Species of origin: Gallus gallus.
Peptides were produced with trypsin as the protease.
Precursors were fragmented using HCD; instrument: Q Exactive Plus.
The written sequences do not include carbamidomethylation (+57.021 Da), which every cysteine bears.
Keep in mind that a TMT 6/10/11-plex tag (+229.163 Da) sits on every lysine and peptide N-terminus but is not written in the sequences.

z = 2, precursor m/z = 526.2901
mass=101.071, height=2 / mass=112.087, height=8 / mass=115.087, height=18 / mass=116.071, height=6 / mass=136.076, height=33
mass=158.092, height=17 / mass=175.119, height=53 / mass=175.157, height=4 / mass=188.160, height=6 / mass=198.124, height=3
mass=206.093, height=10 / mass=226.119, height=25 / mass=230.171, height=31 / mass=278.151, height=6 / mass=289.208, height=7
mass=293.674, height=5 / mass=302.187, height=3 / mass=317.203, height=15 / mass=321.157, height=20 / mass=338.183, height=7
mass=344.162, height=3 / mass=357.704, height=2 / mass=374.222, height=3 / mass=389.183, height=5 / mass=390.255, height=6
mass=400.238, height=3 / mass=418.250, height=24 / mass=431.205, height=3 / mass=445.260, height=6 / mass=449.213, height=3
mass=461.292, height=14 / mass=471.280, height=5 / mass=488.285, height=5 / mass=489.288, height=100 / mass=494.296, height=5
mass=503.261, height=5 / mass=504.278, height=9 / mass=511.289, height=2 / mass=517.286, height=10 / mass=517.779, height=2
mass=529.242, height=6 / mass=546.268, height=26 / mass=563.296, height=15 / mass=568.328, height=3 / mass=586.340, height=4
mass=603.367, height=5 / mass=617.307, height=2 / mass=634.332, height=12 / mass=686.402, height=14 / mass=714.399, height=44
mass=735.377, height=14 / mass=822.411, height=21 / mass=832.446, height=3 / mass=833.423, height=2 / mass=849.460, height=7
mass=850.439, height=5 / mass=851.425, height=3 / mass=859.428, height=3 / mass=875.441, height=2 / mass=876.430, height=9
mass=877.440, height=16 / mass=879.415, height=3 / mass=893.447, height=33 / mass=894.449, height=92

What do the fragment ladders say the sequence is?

The precursor's neutral mass is 1050.566 Da, given m/z 526.2901 and charge 2+.

y ladder from the C-terminus, baseline water + proton = 19.018:
y1 175.119: +156.101 = R
y2 338.183: +163.064 = Y
y4 563.296: +225.113 = a gap (could be P + Q, in either order)
y5 634.332: +71.036 = A
y6 735.377: +101.045 = T
The gap from the last y ion to the whole peptide (MH+) is 316.20, which corresponds to S with the terminal +229.16

Reading the b ions from the N-terminus, with a proton (1.007) as the start:
b1 317.203: +316.196 = S with the terminal +229.16
b2 418.250: +101.047 = T
b3 489.288: +71.038 = A
b4 586.340: +97.052 = P
b5 714.399: +128.059 = Q
End of the b ladder to MH+ - H2O: 319.16 = a gap (could be R + Y, in either order)

The peptide in the match is STAPQYR, at 1050.566 Da by calculation.

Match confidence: 0.99
Peaks accounted for:
- 489.288: b3
- 175.119: y1
- 714.399: b5
- 136.076: imm. Y
- 230.171: whole tag
- 546.268: y4-NH3
- 226.119: PQ internal
- 418.250: b2
- 321.157: y2-NH3
- 158.092: y1-NH3
- 563.296: y4
- 317.203: b1
- 735.377: y6
- 461.292: a3
- 686.402: a5
- 634.332: y5
- 517.286: prec-H2O 2+
- 112.087: imm. R-NH3
- 289.208: a1
- 338.183: y2
- 390.255: a2
- 389.183: PQY internal
- 471.280: b3-H2O
- 586.340: b4
- 568.328: b4-H2O
- 198.124: PQ-CO internal
- 400.238: b2-H2O
- 449.213: y3-NH3
- 617.307: y5-NH3
- 517.779: prec-NH3 2+
- 101.071: imm. Q